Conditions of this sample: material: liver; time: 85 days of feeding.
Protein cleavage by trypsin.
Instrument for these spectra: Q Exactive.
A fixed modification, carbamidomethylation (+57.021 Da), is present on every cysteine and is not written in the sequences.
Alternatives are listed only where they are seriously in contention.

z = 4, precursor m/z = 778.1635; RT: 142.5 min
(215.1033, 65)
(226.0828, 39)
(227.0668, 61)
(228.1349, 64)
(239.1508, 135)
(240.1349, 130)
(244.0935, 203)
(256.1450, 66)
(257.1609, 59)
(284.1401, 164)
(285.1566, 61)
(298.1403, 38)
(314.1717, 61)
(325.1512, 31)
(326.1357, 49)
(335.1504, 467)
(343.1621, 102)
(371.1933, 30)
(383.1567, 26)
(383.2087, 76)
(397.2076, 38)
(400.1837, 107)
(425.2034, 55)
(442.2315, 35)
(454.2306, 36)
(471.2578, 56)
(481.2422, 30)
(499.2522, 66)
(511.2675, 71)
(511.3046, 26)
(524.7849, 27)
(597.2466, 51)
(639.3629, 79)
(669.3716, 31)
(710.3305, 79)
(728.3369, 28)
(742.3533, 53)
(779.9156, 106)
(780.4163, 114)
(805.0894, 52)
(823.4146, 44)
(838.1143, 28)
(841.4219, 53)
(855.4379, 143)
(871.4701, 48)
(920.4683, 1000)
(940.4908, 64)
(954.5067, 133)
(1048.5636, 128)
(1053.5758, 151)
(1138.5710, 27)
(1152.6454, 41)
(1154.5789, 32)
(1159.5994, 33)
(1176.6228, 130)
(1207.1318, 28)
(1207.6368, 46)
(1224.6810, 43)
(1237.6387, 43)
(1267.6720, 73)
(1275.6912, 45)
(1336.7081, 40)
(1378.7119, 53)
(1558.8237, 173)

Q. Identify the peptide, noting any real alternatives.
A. GVQDVVVGEGTHFLIPWVQKPIIFDCR - secure, 99%

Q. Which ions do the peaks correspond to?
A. int(DV) = 215.1033, int(VQ) = 228.1349, int(QD) = 244.0935, int(PW-28) = 256.1450, a3 = 257.1609, int(PW) = 284.1401, b3 = 285.1566, int(DVV) = 314.1717, y2 = 335.1504, int(VQD) = 343.1621, b4-17 = 383.1567, int(PWV) = 383.2087, b4 = 400.1837, int(VQDV) = 442.2315, a5 = 471.2578, b5-18 = 481.2422, b5 = 499.2522, int(PWVQ) = 511.2675, int(HFLI) = 511.3046, y8^2 = 524.7849, y4 = 597.2466, int(PWVQK) = 639.3629, y5 = 710.3305, y12^2 = 779.9156, y12^2 13C = 780.4163, y20^3 = 805.0894, y6 = 823.4146, y21^3 = 838.1143, y7 = 920.4683, y8 = 1048.5636, y9-17 = 1159.5994, y9 = 1176.6228, y20^2 = 1207.1318, y20^2 13C = 1207.6368, y10 = 1275.6912, y12 = 1558.8237

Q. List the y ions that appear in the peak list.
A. y2, y4, y5, y6, y7, y8, y9, y10, y12, y20 and y21.

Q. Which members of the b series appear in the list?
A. b3, b4 and b5.

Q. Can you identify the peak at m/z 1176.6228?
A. m/z 1176.6228 is assigned as y9, that is, the last 9 residues (QKPIIFDCR), charge 1+.

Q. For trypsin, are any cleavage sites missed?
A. The peptide contains none.